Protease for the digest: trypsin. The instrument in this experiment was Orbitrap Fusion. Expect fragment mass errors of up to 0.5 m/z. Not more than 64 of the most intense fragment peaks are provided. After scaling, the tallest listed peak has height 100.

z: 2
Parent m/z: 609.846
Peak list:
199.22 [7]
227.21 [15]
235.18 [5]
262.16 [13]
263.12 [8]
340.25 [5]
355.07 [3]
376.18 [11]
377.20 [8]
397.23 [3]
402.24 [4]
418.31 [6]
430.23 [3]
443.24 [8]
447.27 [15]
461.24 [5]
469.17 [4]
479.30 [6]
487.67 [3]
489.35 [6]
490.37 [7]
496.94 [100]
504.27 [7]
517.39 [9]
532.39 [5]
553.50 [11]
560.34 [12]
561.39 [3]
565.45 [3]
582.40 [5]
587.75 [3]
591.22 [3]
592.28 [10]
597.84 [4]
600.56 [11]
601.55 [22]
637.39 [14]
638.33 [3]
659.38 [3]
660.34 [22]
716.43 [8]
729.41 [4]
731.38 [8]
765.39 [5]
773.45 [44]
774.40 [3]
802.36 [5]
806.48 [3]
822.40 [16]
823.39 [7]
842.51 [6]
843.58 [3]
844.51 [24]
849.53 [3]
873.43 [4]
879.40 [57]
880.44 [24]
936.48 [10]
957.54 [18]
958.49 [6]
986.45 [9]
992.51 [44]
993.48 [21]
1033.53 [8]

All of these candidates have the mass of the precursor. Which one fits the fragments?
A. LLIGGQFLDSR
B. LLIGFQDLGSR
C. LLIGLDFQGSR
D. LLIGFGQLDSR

A. Matched b and y ion counts: 17 for A, 10 for B, 12 for C and 15 for D.

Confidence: high
Fragment annotation: 199.22 a2, 227.21 b2, 262.16 y2, 340.25 b3, 377.20 y3, 397.23 b4, 490.37 y4, 496.94 y9++, 553.50 y10++, 582.40 b6, 637.39 y5, 638.33 y5 M+1, 729.41 b7, 765.39 y6, 822.40 y7, 823.39 y7 M+1, 842.51 b8, 843.58 b8 M+1, 879.40 y8, 880.44 y8 M+1, 957.54 b9, 958.49 b9 M+1, 992.51 y9, 993.48 y9 M+1